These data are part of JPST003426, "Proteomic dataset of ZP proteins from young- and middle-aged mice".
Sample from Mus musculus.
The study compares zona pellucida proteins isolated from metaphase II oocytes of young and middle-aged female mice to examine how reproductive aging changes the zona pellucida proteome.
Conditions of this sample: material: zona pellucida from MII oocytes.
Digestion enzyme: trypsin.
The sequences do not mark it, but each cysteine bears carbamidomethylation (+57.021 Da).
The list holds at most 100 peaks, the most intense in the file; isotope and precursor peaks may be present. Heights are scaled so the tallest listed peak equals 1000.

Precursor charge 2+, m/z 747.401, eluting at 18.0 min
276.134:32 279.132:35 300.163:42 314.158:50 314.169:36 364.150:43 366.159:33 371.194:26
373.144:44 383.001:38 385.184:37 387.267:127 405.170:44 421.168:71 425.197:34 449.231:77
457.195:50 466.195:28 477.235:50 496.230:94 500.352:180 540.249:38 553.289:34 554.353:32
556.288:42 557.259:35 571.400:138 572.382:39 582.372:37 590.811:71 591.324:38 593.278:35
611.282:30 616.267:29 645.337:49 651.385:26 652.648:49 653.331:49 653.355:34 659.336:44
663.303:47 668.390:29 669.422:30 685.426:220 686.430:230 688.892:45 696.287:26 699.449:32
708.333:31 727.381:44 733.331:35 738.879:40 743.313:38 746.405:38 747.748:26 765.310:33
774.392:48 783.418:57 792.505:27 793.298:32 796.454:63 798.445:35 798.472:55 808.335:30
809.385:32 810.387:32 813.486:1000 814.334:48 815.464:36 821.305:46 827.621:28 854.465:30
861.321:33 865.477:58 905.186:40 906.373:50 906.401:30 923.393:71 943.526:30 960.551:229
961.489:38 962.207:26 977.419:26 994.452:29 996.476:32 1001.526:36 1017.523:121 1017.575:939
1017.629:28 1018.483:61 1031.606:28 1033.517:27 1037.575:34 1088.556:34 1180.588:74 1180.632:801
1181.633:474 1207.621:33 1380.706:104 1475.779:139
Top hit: LGE(+14.02)YGFQNAILVR [45%]; LGE(+14.02)YGFQNALIVR [45%]
Leucine and isoleucine cannot be told apart here.
Observed mass: 1492.787 Da
Assignments for the leading candidate:
813.486 → y7
1017.575 → y9
1180.632 → y10
1181.633 → y10 isotope
960.551 → y8
685.426 → y6
500.352 → y4
387.267 → y3
1380.706 → y12
590.811 → y10²⁺
421.168 → internal GE(+14.02)YG
796.454 → y7-NH3
477.235 → b4
663.303 → b6-H2O
738.879 → prec-NH3²⁺
314.169 → b3
653.355 → y11-H2O²⁺
554.353 → y5-NH3
809.385 → b7
276.134 → internal FQ
810.387 → b7 isotope
906.401 → b8-NH3
943.526 → y8-NH3
668.390 → y6-NH3
994.452 → b9
977.419 → b9-NH3